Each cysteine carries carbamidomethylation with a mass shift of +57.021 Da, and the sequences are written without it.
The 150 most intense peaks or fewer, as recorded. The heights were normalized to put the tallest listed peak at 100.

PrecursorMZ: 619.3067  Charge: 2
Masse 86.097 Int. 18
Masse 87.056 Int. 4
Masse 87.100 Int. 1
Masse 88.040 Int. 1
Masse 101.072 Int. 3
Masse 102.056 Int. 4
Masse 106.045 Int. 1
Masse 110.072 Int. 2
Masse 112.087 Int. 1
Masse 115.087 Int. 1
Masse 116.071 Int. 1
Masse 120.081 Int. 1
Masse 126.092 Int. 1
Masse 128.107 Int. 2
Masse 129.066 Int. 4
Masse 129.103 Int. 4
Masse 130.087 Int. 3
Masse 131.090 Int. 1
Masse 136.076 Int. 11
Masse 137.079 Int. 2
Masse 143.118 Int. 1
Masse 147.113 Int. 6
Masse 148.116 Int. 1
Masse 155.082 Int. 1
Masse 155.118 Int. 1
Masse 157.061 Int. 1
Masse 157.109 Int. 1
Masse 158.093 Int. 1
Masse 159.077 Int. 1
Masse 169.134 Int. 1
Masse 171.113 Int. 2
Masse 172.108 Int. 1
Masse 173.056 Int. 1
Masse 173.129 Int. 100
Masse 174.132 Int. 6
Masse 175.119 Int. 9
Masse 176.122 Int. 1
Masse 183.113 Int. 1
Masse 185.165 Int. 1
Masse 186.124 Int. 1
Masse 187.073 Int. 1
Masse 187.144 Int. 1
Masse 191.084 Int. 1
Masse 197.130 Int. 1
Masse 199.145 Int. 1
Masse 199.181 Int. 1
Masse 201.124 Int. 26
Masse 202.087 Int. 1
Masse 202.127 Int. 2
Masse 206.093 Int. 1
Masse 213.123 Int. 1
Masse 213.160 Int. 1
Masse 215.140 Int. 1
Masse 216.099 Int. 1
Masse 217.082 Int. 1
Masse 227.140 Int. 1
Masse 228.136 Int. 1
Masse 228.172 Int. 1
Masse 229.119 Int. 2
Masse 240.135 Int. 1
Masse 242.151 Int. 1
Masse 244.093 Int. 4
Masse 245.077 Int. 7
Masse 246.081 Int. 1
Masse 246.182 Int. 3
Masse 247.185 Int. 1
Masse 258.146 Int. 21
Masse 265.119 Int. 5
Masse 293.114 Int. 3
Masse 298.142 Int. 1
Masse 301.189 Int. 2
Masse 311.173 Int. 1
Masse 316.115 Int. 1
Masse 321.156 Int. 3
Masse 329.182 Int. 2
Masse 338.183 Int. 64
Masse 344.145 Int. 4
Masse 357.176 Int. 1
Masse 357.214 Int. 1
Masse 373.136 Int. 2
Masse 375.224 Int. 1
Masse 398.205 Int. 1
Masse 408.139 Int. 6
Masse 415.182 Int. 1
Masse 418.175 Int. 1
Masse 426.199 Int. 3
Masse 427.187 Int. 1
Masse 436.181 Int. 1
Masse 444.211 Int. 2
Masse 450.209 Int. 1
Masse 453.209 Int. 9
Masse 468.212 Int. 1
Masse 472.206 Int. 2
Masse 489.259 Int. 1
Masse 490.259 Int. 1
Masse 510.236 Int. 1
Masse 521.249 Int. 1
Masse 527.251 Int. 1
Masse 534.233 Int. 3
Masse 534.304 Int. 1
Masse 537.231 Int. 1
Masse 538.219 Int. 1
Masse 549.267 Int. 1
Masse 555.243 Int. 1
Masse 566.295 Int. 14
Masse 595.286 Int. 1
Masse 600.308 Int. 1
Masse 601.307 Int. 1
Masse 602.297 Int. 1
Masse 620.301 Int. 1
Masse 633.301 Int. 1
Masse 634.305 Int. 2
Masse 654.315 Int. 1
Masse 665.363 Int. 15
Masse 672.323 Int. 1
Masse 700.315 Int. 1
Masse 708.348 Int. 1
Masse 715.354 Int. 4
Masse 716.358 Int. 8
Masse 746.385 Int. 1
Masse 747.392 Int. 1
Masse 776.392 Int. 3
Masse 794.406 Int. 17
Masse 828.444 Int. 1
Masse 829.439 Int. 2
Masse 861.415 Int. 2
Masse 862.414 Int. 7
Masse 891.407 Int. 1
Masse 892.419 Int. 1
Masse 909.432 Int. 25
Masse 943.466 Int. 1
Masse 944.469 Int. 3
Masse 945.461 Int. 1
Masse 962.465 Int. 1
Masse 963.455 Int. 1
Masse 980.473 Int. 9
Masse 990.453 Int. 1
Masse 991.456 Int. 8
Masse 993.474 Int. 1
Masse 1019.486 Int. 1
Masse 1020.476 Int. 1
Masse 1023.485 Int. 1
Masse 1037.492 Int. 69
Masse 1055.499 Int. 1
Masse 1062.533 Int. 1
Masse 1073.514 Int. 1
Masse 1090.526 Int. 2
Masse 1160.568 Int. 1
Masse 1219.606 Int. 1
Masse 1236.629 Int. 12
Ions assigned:
175.12 y1
338.18 y2
453.21 y3
566.30 y4
665.36 y5
794.41 y6
909.43 y7
980.47 y8
1037.49 y9
201.12 b2
258.15 b3
329.18 b4
444.21 b5
672.32 b7
157.11 y1-H2O
158.09 y1-NH3
321.16 y2-NH3
436.18 y3-NH3
549.27 y4-NH3
776.39 y6-H2O
962.47 y8-H2O
1019.49 y9-H2O
183.11 b2-H2O
240.14 b3-H2O
311.17 b4-H2O
426.20 b5-H2O
555.24 b6-H2O
654.32 b7-H2O
173.13 a2
301.19 a4
101.07 internal-GA-CO
129.07 internal-GA
143.12 internal-LG-CO
159.08 internal-AD-CO
171.11 internal-LG
185.17 internal-VI-CO
187.07 internal-AD
213.16 internal-VI
217.08 internal-DE-CO
229.12 internal-EV
242.15 internal-LGA
244.09 internal-GAD
245.08 internal-DE
316.12 internal-ADE
344.15 internal-DEV
357.18 internal-LGAD
373.14 internal-GADE
415.18 internal-ADEV
86.10 imm(L/I)
88.04 imm(D)
102.06 imm(E)
112.09 imm(R-NH3)
136.08 imm(Y)
87.10 imm(L/I) M+1
137.08 imm(Y) M+1
174.13 a2 M+1
176.12 y1 M+1
202.13 b2 M+1
246.08 internal-DE M+1
Candidates: {"SLGADEVIDYR": "99%"}
Formula: C53H84N14O20; Precursor mass error: +0.2 ppm; Intensity explained: 78%; Cleavages seen: 9 of 10; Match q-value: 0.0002; From protein: Quinone oxidoreductase 1 (qorA7, A0ABY3YZH9); Measured neutral mass: 1236.599 Da

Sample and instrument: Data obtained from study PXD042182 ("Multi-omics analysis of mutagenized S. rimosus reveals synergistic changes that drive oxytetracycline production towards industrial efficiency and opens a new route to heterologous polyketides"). Species: Streptomyces rimosus subsp. rimosus. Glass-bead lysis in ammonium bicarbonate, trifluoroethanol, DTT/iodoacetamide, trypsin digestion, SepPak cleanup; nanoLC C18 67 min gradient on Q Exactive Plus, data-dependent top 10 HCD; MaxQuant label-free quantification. Protease: trypsin. These are deconvoluted peaks, so an ion of higher charge, the precursor included, can appear at its 1+ m/z.